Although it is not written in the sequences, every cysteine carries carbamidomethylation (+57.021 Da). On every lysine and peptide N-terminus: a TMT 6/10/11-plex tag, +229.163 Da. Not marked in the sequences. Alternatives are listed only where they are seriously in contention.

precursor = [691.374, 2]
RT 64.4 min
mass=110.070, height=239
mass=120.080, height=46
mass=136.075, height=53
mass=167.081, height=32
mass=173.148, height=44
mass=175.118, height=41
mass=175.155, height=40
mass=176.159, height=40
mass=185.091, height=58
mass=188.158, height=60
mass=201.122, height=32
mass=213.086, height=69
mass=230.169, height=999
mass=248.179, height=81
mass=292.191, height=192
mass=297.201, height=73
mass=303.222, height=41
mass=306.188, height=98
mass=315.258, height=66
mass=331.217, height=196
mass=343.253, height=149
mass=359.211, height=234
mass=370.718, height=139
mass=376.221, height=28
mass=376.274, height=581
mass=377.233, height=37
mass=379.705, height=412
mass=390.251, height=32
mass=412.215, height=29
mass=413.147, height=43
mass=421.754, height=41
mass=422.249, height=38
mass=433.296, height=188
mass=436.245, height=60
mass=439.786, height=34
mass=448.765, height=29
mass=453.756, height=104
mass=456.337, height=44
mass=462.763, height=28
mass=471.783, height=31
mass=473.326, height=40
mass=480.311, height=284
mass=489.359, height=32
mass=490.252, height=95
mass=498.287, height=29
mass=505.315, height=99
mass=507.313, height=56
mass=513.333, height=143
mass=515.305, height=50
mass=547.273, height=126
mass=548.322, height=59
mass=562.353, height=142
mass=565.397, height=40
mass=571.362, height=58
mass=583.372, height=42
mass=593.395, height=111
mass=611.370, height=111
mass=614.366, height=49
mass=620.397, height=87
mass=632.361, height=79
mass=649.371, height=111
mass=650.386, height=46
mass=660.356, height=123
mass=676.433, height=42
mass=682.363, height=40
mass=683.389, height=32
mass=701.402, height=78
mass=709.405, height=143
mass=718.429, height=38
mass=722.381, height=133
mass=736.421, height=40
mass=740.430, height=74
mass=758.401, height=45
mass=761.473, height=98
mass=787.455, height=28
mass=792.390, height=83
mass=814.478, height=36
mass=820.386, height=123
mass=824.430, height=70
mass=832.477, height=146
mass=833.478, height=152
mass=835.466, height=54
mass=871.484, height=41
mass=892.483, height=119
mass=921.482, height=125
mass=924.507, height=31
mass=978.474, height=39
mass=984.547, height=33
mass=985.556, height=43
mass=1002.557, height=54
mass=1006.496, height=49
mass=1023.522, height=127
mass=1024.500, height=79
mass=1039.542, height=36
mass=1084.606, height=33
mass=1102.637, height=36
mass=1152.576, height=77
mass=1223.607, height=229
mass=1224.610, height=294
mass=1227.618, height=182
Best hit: EMGLCWK (almost certain)
Modifications: only the fixed ones | Chemical formula: C56[13C]8H102N12[15N]2O15S2 | Monoisotopic mass: 1380.7300 Da | Intensity explained: 33% | Bonds covered: 6 of 6 | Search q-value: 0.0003 | Order not fixed by the main ion series: none
Ions assigned: y1 +K = 376.274; y2 +W = 562.353; y3 +C = 722.381; y4 +L = 835.466; y5 +G = 892.483; y6 +M = 1023.522; b1 +E = 359.211; b2 +M = 490.252; b3 +G = 547.273; b4 +L = 660.356; b5 +C = 820.386; y6-NH3 = 1006.496; a1 = 331.217; a4 = 632.361; a5 = 792.390; prec-H2O++ = 682.363; intact tag = 230.169

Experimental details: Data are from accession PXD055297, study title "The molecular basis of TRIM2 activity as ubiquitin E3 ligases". Species in the dataset: Homo sapiens and Mus musculus. Experimental condition: method: TMT isobaric labelling, high pH reversed-phase fractionation, nanoLC-MS/MS DDA; fraction: fraction 3. Proteolysis: trypsin. The peptide ions were fragmented by HCD.